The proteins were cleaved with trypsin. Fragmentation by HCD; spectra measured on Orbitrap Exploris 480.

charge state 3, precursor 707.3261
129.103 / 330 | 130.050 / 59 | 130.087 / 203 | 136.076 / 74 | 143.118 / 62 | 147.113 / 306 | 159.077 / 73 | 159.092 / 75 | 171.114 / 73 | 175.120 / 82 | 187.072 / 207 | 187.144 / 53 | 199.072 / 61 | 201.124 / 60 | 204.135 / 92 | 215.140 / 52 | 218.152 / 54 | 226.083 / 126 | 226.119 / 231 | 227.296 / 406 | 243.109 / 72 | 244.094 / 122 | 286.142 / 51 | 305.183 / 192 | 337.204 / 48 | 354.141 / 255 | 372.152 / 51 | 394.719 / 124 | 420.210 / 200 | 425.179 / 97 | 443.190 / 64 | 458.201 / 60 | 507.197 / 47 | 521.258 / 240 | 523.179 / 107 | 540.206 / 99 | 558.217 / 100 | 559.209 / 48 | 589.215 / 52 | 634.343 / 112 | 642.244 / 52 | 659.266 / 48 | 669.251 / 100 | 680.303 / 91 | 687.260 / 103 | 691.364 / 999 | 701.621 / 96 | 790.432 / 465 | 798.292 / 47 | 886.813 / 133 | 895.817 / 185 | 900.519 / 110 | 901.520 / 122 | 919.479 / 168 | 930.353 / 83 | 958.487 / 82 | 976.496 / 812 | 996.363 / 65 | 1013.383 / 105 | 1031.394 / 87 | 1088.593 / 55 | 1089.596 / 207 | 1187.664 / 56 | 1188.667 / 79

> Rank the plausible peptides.
1) ENQADEQDTLGEVGLTDTGK - almost certain

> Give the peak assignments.
  129.103 y1-H2O
  130.087 y1-NH3
  143.118 int LG-CO
  147.113 y1
  159.077 int TG
  171.114 int LG
  187.072 int AD
  187.144 int TL-CO
  204.135 y2
  215.140 int TL
  226.083 b2-H2O
  243.109 int NQ
  244.094 b2
  286.142 int GEV
  305.183 y3
  354.141 b3-H2O
  372.152 b3
  420.210 y4
  425.179 b4-H2O
  443.190 b4
  521.258 y5
  540.206 b5-H2O
  558.217 b5
  634.343 y6
  659.266 a6
  669.251 b6-H2O
  687.260 b6
  691.364 y7
  790.432 y8
  798.292 b7-NH3
  919.479 y9
  930.353 b8
  958.487 y10-H2O
  976.496 y10
  1013.383 b9-H2O
  1031.394 b9